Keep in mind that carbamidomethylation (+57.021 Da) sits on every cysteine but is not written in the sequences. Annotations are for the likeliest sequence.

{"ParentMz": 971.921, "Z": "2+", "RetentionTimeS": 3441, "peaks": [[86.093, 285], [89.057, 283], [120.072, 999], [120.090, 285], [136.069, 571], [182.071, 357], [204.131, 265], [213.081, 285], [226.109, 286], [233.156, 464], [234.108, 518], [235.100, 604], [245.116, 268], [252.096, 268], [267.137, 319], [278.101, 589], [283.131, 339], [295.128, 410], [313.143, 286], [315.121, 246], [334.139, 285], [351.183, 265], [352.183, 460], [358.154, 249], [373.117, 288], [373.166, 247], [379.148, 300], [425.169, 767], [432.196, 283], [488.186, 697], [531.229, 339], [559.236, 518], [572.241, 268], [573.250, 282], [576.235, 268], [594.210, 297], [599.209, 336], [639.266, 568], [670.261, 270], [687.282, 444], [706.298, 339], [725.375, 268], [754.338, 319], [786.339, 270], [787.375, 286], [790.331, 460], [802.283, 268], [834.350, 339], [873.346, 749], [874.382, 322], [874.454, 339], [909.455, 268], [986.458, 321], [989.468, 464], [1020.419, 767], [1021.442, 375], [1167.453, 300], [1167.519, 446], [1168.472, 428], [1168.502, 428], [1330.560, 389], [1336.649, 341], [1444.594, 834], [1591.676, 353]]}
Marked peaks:
352.183,y_3
373.166,b_3
488.186,b_4
559.236,b_5
687.282,b_6
873.346,b_8
1020.419,b_9
1330.560,b_11
1444.594,b_12
1591.676,b_13
670.261,b_6-NH3
334.139,internal-DAF
86.093,imm(L/I)
Suggested sequence: DKEDAQDAFFYNFLGY, near certain, 99%
Mods: none
Formula: C91H119N19O29
Theoretical neutral mass: 1941.8421 Da
Share of listed intensity explained: 25%
Cleavages seen: 9 of 15
Neutral mass: 1941.827 Da

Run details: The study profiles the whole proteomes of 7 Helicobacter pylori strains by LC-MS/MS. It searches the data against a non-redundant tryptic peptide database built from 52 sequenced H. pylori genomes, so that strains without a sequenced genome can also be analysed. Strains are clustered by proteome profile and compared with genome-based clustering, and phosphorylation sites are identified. Experimental condition: organism: Helicobacter pylori. Digest: trypsin.